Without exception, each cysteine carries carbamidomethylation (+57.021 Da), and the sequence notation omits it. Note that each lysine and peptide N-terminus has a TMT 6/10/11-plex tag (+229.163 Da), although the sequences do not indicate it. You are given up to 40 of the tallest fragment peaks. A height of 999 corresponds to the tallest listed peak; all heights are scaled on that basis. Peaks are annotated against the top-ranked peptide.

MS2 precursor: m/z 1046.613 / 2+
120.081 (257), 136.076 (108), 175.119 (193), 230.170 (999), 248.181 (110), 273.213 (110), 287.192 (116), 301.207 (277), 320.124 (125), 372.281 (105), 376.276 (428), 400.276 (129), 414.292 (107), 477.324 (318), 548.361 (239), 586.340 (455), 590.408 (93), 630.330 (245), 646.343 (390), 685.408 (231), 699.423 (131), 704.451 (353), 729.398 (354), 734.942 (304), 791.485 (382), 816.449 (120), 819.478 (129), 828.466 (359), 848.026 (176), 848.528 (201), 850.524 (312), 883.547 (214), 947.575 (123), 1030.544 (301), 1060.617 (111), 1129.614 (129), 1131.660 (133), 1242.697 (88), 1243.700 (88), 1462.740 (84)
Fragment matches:
mz,ion
376.276,y1
477.324,y2
590.408,y3
850.524,y5
287.192,b1
400.276,b2
646.343,b4
816.449,b6
1030.544,b8
1129.614,b9
1242.697,b10
372.281,a2
136.076,Imm-Y
230.170,cleaved tag
1243.700,b10 M+1
Peptide: GIMDLGVDVLPYLTK, probability 99%
Chemical formula: C91[13C]8H164N18[15N]2O26S
Calculated mass: 2091.2055 Da
Matched intensity: 41%
Measured neutral mass: 2091.211 Da
Residues whose order the peaks leave open: M3-D4, L5-G6, V7-D8, P11-Y12
Probable second peptide in the scan: AIGDLPSKEVLIAQIAGAINGVATK, 3+, precursor 1046.30. Ions: b2 414.292, y3 548.361, b4 586.340, b5 699.423, y5 704.451

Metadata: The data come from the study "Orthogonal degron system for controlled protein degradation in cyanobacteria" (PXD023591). Source species: Synechococcus elongatus PCC 7942 = FACHB-805. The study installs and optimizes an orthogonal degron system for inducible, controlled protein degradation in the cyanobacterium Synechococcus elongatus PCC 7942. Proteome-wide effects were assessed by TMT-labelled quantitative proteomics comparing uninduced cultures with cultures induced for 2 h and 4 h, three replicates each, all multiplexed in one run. Experimental condition: strain: PCC 7942; method: TMT labelling, nanoLC-MS/MS Q Exactive HF-X, HCD DDA; mixed conditions: uninduced, 2 h induced, 4 h induced degron system (3 replicates each). Enzymatic digestion was performed using trypsin.